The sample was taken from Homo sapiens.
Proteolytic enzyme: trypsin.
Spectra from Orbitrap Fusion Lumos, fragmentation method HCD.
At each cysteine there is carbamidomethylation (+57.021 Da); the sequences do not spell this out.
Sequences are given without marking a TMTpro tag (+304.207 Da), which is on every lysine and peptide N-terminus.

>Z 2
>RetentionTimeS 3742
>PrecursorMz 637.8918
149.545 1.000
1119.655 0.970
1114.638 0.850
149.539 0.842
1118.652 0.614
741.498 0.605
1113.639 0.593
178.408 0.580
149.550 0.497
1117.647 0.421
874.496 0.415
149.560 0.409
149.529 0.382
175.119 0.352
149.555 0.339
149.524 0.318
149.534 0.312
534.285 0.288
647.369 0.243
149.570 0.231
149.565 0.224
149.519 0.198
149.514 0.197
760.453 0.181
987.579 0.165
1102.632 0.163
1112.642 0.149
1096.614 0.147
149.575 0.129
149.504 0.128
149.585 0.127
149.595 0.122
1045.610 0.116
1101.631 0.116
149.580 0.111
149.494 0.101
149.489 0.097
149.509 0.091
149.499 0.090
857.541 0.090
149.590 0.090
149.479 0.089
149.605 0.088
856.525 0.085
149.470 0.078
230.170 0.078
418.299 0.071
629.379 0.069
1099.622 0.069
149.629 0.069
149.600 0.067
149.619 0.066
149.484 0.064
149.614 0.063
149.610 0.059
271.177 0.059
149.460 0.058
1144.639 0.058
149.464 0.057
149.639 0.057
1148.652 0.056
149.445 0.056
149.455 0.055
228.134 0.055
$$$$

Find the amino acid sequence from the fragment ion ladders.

Converting the precursor at m/z 637.8918 (2+) to neutral mass gives 1273.769 Da.

Here is the y series, read from the C-terminus and starting from water plus a proton (19.018):
y1 175.119: +156.101 = R
y? 741.498: +566.379 = a gap, not read here
y? 856.525: +115.027 = D
Remainder from the last y ion to MH+: 418.25 = N with the terminal +304.21

Start at 1.007 (a proton) and follow the b series from the N-terminus:
b2 534.285: +533.278 = a gap that fits D + N, after taking off the terminal +304.21 (order open)
b3 647.369: +113.084 = L/I
b4 760.453: +113.084 = L/I
b5 874.496: +114.043 = N
b6 987.579: +113.083 = L/I
The whole peptide (MH+ - H2O) lies 269.19 above the last b ion, matching a gap that fits L/I + R (order open)

Across the two ladders, b 987.579 to the complement of y 175.119: 113.09 = L/I

The matching peptide is NDLLNIIR; 1273.768 Da is its calculated mass. The ladders do not distinguish L from I.

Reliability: 0.99
Peak annotations: 741.498 [y6], 874.496 [b5], 175.119 [y1], 534.285 [b2], 647.369 [b3], 760.453 [b4], 987.579 [b6], 856.525 [y7], 629.379 [p-NH3++], 271.177 [y2-NH3]